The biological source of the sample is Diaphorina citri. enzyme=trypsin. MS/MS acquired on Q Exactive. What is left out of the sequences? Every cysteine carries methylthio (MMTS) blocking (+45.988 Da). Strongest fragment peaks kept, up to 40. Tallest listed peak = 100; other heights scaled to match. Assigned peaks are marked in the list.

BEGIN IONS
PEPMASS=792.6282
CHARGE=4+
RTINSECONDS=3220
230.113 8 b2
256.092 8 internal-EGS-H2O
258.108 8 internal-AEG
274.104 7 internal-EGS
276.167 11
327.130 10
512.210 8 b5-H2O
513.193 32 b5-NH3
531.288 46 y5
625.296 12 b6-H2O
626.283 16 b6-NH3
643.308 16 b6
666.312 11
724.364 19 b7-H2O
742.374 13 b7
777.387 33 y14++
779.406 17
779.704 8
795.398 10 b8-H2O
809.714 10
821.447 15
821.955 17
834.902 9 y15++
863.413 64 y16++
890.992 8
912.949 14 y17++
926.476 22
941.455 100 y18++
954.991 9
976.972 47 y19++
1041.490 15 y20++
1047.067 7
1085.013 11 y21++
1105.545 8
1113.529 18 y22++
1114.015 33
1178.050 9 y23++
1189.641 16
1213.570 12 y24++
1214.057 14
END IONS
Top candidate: QTANDLVAEGSEAGVGDATHLRDDVDGLGER, 0.90
PTMs: none; Precursor mass error: +2.3 ppm; Backbone bonds with an ion: 14 of 30; Neutral mass: 3166.484 Da; Order not shown by the fragments: Q1-T2, A3-L6, A18-D26, G27-R31